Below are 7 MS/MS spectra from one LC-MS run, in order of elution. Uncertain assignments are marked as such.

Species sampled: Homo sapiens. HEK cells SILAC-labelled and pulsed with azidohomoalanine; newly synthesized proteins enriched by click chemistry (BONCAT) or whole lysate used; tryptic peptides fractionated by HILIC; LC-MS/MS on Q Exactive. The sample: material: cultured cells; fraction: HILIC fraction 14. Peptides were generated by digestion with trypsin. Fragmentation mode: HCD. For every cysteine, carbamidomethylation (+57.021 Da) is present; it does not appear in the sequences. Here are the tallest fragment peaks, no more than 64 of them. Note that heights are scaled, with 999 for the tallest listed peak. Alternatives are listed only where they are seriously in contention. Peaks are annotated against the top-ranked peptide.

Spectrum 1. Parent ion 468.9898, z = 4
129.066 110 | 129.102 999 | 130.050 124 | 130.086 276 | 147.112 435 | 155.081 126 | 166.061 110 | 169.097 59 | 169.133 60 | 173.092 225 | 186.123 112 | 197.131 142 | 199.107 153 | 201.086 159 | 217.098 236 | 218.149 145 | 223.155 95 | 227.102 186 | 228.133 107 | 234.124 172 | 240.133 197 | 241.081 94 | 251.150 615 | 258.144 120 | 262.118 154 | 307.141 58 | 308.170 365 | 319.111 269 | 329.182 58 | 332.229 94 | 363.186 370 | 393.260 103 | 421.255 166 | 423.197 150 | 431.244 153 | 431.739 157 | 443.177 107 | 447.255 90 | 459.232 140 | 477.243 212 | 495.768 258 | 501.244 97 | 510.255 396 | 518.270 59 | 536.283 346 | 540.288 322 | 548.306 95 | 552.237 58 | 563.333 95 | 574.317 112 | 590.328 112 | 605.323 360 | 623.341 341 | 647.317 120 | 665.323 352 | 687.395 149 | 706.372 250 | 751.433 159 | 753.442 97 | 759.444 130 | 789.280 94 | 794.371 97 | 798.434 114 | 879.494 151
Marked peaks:
147.112: y1
363.186: y3
510.255: y4
623.341: y5
751.433: y6
879.494: y7
540.288: y9^2
251.150: b2
308.170: b3
421.255: b4
536.283: b5
665.323: b6
794.371: b7
129.102: y1-18
130.086: y1-17
258.144: y2-18
173.092: y3-18^2
605.323: y5-18
431.244: y7-18^2
431.739: y7-17^2
495.768: y8-18^2
518.270: b5-18
647.317: b6-18
223.155: a2
393.260: a4
201.086: int(EA)
423.197: int(HGLD)
Rank 1: LHGLDEEAEQKLFSEK (secure, 99%)
Elemental formula: C82H129N21O29
Share of listed intensity explained: 61%
Source protein: DNA replication licensing factor MCM4 (MCM4, P33991)
Residues: 429-444
Taxon: Homo sapiens

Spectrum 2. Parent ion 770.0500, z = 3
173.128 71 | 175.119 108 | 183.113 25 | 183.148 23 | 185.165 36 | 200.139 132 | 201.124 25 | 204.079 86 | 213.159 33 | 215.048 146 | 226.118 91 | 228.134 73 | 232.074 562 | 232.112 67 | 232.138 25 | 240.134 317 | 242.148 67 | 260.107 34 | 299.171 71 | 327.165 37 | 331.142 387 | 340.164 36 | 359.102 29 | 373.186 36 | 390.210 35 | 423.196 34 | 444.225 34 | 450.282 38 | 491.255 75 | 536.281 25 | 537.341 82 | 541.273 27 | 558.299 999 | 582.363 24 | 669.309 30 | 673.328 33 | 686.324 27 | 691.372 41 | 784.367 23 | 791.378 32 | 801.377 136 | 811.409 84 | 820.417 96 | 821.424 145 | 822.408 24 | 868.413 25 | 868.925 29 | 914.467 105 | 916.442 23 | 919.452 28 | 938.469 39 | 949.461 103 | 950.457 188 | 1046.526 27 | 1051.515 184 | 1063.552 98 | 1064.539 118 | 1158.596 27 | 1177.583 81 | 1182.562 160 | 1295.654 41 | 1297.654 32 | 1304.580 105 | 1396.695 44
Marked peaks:
175.119: y1
390.210: y3
558.299: y5
673.328: y6
801.377: y7
914.467: y8
1051.515: y9
1182.562: y10
1295.654: y11
1396.695: y12
811.409: y14^2
232.074: b2
331.142: b3
444.225: b4
686.324: b6
373.186: y3-17
541.273: y5-17
784.367: y7-17
669.309: b6-17
950.457: b17-18^2
204.079: a2
185.165: int(VL-28)
213.159: int(VL)
226.118: int(PQ)
232.112: int(CV-28)
242.148: int(LQ)
260.107: int(CV)
327.165: int(PQT)
Rank 1: ACVLQNPQTIMHIQDPASQR via the M+1 peak (probable, 90%)
Elemental formula: C96H159N31O31S2
Share of listed intensity explained: 61%
Source protein: NAD kinase (NADK, O95544)
Residues: 78-97
Taxon: Homo sapiens

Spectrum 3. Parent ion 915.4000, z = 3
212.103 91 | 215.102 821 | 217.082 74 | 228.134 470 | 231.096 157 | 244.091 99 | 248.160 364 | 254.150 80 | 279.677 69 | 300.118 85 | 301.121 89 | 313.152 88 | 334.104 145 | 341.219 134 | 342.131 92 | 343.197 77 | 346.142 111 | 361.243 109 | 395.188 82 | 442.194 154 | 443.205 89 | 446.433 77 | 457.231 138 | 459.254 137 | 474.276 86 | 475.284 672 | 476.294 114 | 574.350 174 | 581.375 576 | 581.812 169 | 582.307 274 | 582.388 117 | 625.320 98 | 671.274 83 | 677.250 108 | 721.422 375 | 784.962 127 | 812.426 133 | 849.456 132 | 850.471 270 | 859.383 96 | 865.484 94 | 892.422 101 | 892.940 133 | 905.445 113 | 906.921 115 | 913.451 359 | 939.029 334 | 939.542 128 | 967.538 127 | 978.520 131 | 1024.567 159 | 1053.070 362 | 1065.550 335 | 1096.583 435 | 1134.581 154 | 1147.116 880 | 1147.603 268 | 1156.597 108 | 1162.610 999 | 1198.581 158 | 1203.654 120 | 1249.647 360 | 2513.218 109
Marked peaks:
248.160: y2
361.243: y3
475.284: y4
574.350: y5
721.422: y6
850.471: y7
978.520: y8
1065.550: y9
1162.610: y10
581.812: y10^2
1249.647: y11
625.320: y11^2
215.102: b2
346.142: b3
677.250: b6
313.152: int(PSQ)
334.104: int(MSD)
442.194: int(PSQE)
Rank 1: DVMSDETNNEETESPSQEFVNITK via the M+1 peak (favoured, 65%) / DVMSDETN(+0.98)NEETESPSQEFVNITK (outside chance, 10%) / DVMSDETNN(+0.98)EETESPSQEFVNITK (outside chance, 10%)
Source protein: Microtubule-associated protein 1B (MAP1B, P46821)
Residues: 1141-1164
Taxon: Homo sapiens

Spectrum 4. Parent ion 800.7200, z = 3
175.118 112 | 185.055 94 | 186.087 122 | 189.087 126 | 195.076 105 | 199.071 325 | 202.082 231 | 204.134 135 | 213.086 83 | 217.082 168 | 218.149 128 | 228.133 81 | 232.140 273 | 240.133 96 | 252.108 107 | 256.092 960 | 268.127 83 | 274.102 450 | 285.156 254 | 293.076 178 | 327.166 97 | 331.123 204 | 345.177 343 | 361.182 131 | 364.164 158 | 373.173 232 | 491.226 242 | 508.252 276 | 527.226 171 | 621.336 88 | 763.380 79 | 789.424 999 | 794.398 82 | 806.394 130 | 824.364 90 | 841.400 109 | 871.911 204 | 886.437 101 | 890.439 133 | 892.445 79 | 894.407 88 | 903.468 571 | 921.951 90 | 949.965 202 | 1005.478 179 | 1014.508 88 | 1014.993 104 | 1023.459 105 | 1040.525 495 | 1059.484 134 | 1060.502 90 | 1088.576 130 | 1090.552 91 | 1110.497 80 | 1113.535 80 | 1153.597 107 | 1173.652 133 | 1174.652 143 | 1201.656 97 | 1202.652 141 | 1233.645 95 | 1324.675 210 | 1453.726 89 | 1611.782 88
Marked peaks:
175.118: y1
232.140: y2
361.182: y3
508.252: y4
621.336: y5
789.424: y7
903.468: y8
1040.525: y9
1153.597: y10
1324.675: y12
1453.726: y13
1611.782: y15
806.394: y15^2
871.911: y16^2
949.965: y18^2
217.082: b2
274.102: b3
373.173: b4
491.226: y4-17
886.437: y8-17
1005.478: y19-17^2
199.071: b2-18
256.092: b3-18
189.087: a2
345.177: a4
186.087: int(QG)
228.133: int(VQ)
252.108: int(HN)
285.156: int(GVQ)
Rank 1: DTGVQGVMSAEGNLHNPALFEGR via the M+1 peak (probable, 90%)
Elemental formula: C101H159N31O35S
Share of listed intensity explained: 66%
Source protein: tRNA-dihydrouridine(16/17) synthase [NAD(P)(+)]-like (DUS1L, Q6P1R4)
Residues: 223-245
Taxon: Homo sapiens

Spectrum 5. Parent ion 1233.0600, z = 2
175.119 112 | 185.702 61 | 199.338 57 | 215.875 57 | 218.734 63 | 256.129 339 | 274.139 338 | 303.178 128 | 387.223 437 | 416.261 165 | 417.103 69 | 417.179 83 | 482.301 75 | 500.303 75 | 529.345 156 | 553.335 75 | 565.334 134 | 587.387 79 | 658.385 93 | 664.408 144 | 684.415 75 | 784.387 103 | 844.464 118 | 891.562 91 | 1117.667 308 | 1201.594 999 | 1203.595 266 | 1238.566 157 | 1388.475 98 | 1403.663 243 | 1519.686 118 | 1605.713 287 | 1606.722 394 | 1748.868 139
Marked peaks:
175.119: y1
303.178: y2
416.261: y3
529.345: y4
658.385: y5
844.464: y6
1201.594: y9
1403.663: y11
1605.713: y13
1606.722: y13 13C
Rank 1: GWTGQESLSDSDPEMWELLQR via the M+1 peak (probable, 90%)
Elemental formula: C106H158N28O38S
Share of listed intensity explained: 44%
Source protein: Serine hydroxymethyltransferase, mitochondrial (SHMT2, P34897)
Residues: 42-62
Taxon: Homo sapiens

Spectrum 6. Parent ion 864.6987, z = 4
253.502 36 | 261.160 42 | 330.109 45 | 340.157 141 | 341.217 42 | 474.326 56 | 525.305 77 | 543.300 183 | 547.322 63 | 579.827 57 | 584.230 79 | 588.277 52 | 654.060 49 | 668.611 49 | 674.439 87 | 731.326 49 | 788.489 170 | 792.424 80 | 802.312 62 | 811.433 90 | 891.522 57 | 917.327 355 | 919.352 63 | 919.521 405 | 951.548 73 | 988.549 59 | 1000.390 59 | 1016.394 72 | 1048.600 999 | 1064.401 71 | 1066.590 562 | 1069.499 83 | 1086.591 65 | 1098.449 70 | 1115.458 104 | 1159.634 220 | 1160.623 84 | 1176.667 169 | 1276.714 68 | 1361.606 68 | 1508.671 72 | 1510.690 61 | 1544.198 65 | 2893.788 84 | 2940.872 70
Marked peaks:
474.326: y4
674.439: y6
788.489: y7
951.548: y8
1048.600: y9
1176.667: y10
919.521: b8
1066.590: b9
1159.634: y10-17
579.827: y10-18^2
891.522: a8
341.217: int(LVQ)
584.230: int(PNQDE)
Rank 1: KLVQTYSVFPNQDEMSDVVVQPYNSLLTLK (probable, 90%)
Elemental formula: C156H247N37O49S
Share of listed intensity explained: 53%
Source protein: Tubulin gamma-1 chain (TUBG1, P23258)
Residues: 164-193
Taxon: Homo sapiens

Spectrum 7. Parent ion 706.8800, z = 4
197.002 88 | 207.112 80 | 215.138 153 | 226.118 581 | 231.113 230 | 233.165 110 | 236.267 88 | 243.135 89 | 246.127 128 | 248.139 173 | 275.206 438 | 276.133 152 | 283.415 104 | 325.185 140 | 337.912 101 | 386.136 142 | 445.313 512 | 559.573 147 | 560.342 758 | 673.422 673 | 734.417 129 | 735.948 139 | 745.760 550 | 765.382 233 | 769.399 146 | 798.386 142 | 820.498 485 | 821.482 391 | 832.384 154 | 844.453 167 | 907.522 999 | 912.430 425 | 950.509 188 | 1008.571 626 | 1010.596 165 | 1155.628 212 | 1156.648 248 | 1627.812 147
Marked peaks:
275.206: y2
445.313: y4
560.342: y5
673.422: y6
820.498: y7
907.522: y8
1008.571: y9
1155.628: y10
276.133: b2
912.430: b8-18
248.139: a2
226.118: int(PQ)
325.185: int(PQV)
Rank 1: QFQ(+0.98)FGHALKPQVSSIFTSFLDGLKK (uncertain, 50%) / QFQFGHALKPQ(+0.98)VSSIFTSFLDGLKK (outside chance, 25%) / Q(+0.98)FQFGHALKPQVSSIFTSFLDGLKK (outside chance, 5%) / QFQFGHALKPQVSSIFTSFLDGLKK via the M+1 peak (outside chance, 5%)
Source protein: Alkyldihydroxyacetonephosphate synthase, peroxisomal (AGPS, O00116)
Residues: 425-449
Taxon: Homo sapiens